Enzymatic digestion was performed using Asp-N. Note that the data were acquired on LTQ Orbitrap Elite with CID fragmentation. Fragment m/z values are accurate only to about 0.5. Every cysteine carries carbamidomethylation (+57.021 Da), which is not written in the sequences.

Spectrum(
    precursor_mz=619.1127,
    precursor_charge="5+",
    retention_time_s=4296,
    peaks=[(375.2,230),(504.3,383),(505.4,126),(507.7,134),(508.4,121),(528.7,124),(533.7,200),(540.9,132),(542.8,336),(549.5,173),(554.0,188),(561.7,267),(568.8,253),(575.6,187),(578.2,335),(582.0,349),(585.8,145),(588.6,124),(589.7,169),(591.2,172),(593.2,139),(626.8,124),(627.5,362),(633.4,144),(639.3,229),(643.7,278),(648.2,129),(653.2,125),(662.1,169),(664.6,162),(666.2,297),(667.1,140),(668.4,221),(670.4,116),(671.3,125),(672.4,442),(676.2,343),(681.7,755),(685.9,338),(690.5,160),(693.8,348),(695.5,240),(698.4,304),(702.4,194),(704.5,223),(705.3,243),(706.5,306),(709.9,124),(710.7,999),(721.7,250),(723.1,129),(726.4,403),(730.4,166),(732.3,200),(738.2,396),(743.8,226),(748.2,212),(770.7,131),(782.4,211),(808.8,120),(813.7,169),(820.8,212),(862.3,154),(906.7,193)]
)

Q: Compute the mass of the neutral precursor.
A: Neutral mass: 3090.527 Da; formula: (m/z − 1.00728) × 5.

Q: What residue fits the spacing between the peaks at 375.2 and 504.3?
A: Between the peaks lies a gap of 129.1, matching glutamate (E), for which the residue mass is 129.0.

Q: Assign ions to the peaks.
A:
m/z 375.2: y3
m/z 504.3: y4
m/z 633.4: y5
m/z 593.2: b5
m/z 706.5: b6
m/z 813.7: b14(2+)
m/z 542.8: b14(3+)
m/z 681.7: b18(3+)
m/z 710.7: b19(3+)
m/z 862.3: y7 or b15(2+)
m/z 505.4: y4+i

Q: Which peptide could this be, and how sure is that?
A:
1) DVKSYIKSSGYRQIPVGYSTNDEEVTR (confidence 99%)

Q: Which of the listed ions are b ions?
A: b5, b6, b14, b18 and b19.

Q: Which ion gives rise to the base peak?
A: The signal at m/z 710.7 corresponds to b19(3+), namely the first 19 residues (DVKSYIKSSGYRQIPVGYS), charge 3+.

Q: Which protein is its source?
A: 1,3-beta-glucanosyltransferase gas1 (gas1, Q9P378), residues 177 to 203.